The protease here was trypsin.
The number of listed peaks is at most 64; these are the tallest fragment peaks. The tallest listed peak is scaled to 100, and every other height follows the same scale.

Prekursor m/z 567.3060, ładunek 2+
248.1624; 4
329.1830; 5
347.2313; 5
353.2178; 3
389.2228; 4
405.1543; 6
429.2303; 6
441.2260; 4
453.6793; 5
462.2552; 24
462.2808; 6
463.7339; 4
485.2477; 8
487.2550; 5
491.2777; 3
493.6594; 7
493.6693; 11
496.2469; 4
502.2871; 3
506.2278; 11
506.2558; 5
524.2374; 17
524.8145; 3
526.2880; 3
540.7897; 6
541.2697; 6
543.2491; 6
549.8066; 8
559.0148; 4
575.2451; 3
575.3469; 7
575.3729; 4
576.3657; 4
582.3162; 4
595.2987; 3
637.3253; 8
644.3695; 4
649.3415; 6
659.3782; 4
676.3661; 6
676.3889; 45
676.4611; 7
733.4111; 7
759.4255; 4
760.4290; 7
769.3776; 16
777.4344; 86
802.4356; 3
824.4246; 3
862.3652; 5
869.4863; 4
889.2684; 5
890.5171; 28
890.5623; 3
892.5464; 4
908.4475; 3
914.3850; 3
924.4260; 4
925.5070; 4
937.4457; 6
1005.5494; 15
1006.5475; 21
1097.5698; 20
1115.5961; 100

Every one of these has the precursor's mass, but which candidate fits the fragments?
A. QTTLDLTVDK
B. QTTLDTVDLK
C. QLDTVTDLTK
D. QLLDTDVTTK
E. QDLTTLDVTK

E.

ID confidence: 99%
Marked peaks:
777.4344  y7+
676.3889  y6+
890.5171  y8+
462.2552  y4+
769.3776  b7-H2O+
1005.5494  y9+
575.3469  y5+
541.2697  b5-H2O+
329.1830  a3+
347.2313  y3+
759.4255  y7-H2O+
248.1624  y2+
389.2228  y7++